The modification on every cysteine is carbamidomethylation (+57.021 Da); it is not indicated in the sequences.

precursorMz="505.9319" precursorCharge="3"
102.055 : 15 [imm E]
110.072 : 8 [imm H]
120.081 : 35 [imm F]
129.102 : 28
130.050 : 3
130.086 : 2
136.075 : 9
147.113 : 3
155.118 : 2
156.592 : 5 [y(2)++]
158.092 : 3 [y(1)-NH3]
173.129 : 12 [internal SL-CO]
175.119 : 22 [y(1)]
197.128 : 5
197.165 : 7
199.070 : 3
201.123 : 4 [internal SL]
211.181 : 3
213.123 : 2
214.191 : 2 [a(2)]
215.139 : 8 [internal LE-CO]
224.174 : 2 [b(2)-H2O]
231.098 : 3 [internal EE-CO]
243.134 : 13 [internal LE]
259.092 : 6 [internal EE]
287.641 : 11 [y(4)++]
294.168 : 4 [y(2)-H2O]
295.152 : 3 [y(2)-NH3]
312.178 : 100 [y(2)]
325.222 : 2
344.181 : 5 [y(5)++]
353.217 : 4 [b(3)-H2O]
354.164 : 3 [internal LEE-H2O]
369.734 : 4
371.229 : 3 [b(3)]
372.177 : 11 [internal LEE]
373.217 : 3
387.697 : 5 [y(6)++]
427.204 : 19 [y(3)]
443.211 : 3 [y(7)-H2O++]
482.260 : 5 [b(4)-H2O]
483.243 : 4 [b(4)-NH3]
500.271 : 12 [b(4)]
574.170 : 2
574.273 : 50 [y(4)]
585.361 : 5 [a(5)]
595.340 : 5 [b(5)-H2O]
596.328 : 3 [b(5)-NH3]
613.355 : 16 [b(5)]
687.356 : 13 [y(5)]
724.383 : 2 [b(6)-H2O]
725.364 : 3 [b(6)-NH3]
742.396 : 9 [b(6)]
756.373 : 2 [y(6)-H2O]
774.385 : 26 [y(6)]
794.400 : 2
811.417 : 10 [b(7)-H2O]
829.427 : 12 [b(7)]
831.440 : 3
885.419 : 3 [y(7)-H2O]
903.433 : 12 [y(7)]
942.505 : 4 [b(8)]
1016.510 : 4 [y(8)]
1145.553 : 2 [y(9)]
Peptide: KLEEIESLFDHR
Match probability: 99%
PTMs: none; Molecular formula: C67H106N18O22; Monoisotopic mass: 1514.7729 Da; Mass error: +0.6 ppm; Bond coverage: 9 of 11; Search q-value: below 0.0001; Protein: Proton myo-inositol cotransporter (Slc2a13, Q3UHK1); Location: 590-601; Protein's organism: Mus musculus; Precursor neutral mass: 1514.774 Da

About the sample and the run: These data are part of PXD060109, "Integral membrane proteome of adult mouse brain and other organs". Species: Mus musculus. Digestion of the proteins employed trypsin.